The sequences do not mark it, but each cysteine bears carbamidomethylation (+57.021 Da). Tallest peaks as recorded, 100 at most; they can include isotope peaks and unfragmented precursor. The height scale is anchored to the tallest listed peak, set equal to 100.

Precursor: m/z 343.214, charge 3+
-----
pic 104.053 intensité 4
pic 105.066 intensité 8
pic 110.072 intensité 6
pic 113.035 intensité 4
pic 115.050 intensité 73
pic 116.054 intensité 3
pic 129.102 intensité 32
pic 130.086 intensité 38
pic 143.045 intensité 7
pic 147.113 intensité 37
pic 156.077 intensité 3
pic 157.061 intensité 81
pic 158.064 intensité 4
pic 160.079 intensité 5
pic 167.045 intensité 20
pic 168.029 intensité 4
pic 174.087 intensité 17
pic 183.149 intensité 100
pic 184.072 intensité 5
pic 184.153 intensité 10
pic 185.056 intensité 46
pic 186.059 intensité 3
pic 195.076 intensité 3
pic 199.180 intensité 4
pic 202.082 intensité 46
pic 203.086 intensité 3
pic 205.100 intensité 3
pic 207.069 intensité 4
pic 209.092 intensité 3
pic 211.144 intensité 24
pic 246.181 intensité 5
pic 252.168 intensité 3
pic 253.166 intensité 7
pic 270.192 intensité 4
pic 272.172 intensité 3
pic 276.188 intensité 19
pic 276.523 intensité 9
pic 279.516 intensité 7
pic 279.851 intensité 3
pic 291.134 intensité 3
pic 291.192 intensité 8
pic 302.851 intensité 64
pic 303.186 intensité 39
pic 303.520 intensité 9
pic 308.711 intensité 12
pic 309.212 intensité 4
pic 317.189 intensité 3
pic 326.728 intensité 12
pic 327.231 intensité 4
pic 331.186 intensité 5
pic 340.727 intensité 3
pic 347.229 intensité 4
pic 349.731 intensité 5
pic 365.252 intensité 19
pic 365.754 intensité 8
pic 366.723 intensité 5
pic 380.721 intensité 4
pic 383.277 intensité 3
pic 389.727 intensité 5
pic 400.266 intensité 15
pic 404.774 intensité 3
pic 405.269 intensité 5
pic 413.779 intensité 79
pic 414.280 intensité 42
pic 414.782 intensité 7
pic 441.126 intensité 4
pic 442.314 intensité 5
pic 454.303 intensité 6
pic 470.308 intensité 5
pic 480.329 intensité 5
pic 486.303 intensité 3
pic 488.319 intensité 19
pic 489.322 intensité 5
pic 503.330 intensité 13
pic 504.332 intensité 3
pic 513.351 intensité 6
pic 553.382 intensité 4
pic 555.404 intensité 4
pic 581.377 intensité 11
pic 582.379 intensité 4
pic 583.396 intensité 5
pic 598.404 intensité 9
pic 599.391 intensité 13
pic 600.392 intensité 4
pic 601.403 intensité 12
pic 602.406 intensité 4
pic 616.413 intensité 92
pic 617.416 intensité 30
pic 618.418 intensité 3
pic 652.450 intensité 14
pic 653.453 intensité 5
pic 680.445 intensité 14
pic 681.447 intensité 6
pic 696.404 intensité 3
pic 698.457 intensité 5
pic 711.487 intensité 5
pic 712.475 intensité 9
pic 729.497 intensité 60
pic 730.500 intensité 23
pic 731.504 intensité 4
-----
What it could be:
1. SNPIIRTVK (near certain)
Modified residues: none; Molecular formula: C45H82N14O13; Share of listed intensity explained: 62%; Protein match: NADH-cytochrome b5 reductase 3 (CYB5R3, P00387); Species: Homo sapiens
Fragment assignments: 183.149 is internal-PI-CO, 616.413 is y5, 413.779 is y7^2, 729.497 is y6, 202.082 is b2, 185.056 is b2-NH3, 414.280 is y7^2 M+1, 130.086 is y1-NH3, 147.113 is y1, 129.102 is y1-H2O, 617.416 is y5 M+1, 211.144 is internal-PI, 730.500 is y6 M+1, 276.188 is y7^3, 365.252 is y6^2, 174.087 is a2, 680.445 is internal-PIIRTV, 599.391 is y5-NH3, 503.330 is y4, 308.711 is y5^2, 581.377 is internal-PIIRT, 184.153 is internal-PI-CO M+1, 598.404 is y5-H2O, 276.523 is y7^3 M+1, 712.475 is y6-NH3, 365.754 is y6^2 M+1, 414.782 is y7^2 M+2, 681.447 is internal-PIIRTV M+1, 470.308 is internal-IRTV, 711.487 is y6-H2O, 480.329 is internal-PIIR, 405.269 is y7-NH3^2, 246.181 is y2, 184.072 is b2-H2O, 347.229 is y3, 270.192 is internal-IR, 582.379 is internal-PIIRT M+1, 309.212 is y5^2 M+1, 731.504 is y6 M+2, 600.392 is y5-NH3 M+1, 186.059 is b2-NH3 M+1, 504.332 is y4 M+1, 252.168 is y4^2, 404.774 is y7-H2O^2, 203.086 is b2 M+1, 383.277 is internal-IIR, 618.418 is y5 M+2, 486.303 is y4-NH3

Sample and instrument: This one is from Homo sapiens. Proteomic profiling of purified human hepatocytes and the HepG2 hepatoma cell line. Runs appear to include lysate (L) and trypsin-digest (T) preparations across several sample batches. Sample conditions: method: Q Exactive, LC-MS/MS. enzyme=trypsin. Fragmentation | HCD.